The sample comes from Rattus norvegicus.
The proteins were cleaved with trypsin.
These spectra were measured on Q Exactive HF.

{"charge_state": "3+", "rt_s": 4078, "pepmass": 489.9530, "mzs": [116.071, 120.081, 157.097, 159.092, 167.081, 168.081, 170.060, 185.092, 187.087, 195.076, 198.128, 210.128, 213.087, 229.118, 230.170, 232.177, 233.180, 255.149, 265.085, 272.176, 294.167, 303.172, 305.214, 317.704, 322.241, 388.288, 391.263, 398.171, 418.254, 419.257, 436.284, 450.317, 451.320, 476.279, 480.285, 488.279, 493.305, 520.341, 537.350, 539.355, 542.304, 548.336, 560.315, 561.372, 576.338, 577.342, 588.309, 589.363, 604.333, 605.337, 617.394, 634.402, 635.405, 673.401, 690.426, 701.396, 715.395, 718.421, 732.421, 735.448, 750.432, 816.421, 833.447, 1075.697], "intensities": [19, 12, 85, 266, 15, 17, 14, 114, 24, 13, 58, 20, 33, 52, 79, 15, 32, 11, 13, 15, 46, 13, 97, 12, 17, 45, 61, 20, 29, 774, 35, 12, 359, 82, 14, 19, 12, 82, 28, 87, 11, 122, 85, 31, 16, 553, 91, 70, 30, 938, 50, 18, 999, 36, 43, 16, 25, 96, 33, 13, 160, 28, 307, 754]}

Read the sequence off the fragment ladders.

Precursor m/z = 489.9530, charge = 3+, neutral mass = 1466.837 Da.

Start at 19.018 (water plus a proton) and follow the y series from the C-terminus:
y1 451.320: +432.302 = K(+304.21)
y3 635.405: +184.085 = a gap (could be P + S, in either order)
y4 750.432: +115.027 = D
Difference between MH+ and the last y ion: 717.41 = residues left unassigned

b series, N-terminal end first, starting from the mass of a proton (1.007):
b1 419.257: +418.250 = N with the terminal +304.21
b2 605.337: +186.080 = W
b3 718.421: +113.084 = L/I
b4 833.447: +115.026 = D
Gap between the last b ion and the whole peptide (MH+, less water): 616.39 = residues left unassigned

Combined: (+304.21)-NWLD[184.085]K(+304.21). These steps give only the mass of each gap. Leu and Ile weigh the same, so both are written L.

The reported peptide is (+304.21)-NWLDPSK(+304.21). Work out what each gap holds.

PS accounts for the 184.085 gap (calc. 184.085).
Calculated mass 1466.838 Da; observed 1466.837 Da.

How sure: 0.99
Peak assignments: 157.097 -> internal PS-CO | 159.092 -> Imm-W | 167.081 -> internal PS-H2O | 185.092 -> internal PS | 213.087 -> internal DP | 229.118 -> internal LD | 305.214 -> whole tag | 391.263 -> a1 | 419.257 -> b1 | 451.320 -> y1 | 520.341 -> y2-H2O | 577.342 -> a2 | 588.309 -> b2-NH3 | 605.337 -> b2 | 617.394 -> y3-H2O | 635.405 -> y3 | 690.426 -> a3 | 701.396 -> b3-NH3 | 718.421 -> b3 | 732.421 -> y4-H2O | 750.432 -> y4 | 816.421 -> b4-NH3 | 833.447 -> b4